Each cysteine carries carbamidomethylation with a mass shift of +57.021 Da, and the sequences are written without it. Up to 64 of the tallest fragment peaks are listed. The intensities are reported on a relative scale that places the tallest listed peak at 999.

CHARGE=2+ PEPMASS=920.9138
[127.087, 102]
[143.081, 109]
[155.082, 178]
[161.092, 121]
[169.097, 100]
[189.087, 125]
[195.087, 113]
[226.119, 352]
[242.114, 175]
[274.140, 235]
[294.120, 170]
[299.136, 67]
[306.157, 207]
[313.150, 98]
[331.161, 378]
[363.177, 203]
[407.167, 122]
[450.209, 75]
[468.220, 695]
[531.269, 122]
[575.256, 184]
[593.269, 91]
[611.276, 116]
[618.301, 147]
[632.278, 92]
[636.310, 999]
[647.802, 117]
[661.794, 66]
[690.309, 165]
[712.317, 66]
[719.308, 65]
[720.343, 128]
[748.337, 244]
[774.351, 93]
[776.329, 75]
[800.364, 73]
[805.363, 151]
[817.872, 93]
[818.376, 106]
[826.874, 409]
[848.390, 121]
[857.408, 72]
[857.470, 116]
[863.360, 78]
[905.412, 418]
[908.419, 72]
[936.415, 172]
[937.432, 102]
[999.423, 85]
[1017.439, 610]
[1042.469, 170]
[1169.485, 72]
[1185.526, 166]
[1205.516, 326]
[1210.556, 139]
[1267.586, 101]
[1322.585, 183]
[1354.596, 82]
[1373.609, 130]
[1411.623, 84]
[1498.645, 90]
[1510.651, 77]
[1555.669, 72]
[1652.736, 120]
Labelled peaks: y3 274.140, y4 331.161, y5 468.220, y7 636.310, y9 848.390, y10 905.412, y11 1042.469, y13 1210.556, y14 1267.586, y16 1411.623, y18 1555.669, y19 1652.736, y19++ 826.874, b2 189.087, b11 936.415, b14 1205.516, b16 1373.609, b17 1510.651, y4-H2O 313.150, y5-H2O 450.209, y7-H2O 618.301, y19-H2O++ 817.872, a2 161.092, a11 908.419, internal-PG-CO 127.087, internal-PG 155.082, internal-PA 169.097, internal-HG 195.087, internal-GPA 226.119, internal-PGS 242.114, internal-PGSG 299.136, internal-PAH 306.157, internal-GPAH 363.177, internal-HGPD 407.167, internal-PAHGPA 531.269, internal-PAHGPD 575.256, y19-H2O++ 13C 818.376
Suggested sequence: STPGSGSGPAHGPDPAHGPAS (99%)
Share of listed intensity explained: 68% | Protein: Transcription factor MafF (MAFF, Q9ULX9) | Organism: Homo sapiens

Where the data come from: The material is from Homo sapiens. Conditions of this sample: clinical group: histologically normal; time: fetal; material: placenta; extract: basic reversed-phase peptide fractionation; method: basic reversed-phase fractionation, LTQ Orbitrap Elite; fraction: 04. Fragmentation was done with HCD.